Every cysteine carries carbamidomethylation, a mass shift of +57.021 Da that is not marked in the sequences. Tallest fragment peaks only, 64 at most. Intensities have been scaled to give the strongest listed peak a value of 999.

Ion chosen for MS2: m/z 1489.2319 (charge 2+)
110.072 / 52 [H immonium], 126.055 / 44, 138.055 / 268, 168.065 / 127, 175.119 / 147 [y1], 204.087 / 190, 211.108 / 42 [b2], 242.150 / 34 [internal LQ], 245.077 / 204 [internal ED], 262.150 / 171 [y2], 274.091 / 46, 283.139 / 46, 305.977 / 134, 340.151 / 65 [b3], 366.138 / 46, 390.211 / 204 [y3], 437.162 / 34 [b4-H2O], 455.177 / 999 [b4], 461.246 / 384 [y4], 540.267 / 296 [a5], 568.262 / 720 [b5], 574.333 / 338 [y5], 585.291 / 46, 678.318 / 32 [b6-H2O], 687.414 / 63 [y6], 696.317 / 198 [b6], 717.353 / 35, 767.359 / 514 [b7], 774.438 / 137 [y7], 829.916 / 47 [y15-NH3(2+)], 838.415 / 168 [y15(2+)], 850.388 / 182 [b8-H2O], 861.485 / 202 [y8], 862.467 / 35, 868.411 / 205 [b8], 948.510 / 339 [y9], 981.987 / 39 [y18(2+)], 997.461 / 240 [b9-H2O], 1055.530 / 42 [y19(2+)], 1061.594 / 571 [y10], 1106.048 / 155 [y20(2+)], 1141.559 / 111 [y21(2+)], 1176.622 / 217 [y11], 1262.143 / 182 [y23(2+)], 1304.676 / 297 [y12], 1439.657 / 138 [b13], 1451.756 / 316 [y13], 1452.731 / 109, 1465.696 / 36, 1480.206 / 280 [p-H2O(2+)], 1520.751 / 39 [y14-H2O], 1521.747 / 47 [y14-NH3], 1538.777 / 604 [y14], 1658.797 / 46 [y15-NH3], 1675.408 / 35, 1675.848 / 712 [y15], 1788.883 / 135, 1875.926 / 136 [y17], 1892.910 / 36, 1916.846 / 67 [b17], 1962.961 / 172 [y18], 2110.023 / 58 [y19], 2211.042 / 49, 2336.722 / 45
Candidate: (-17.03)-QVEDLQATFSSIHSFQDLSSSILAQSR
Conf.: 0.99
Competing matches: none
Modifications: cyclisation to pyroglutamate on the N-terminus
Formula: C129H201N35O46
Calculated mass: 2976.4465 Da
Precursor error: +0.9 ppm
Matched intensity: 88%
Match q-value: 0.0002
Source protein: Perilipin-3 (PLIN3, O60664)
Taxon: Homo sapiens
Measured neutral mass: 2976.449 Da

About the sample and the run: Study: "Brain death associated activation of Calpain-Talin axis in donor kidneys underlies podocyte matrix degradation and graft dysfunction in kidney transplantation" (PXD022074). The material is from Homo sapiens. Protease used: trypsin. MS instrument: Q Exactive HF.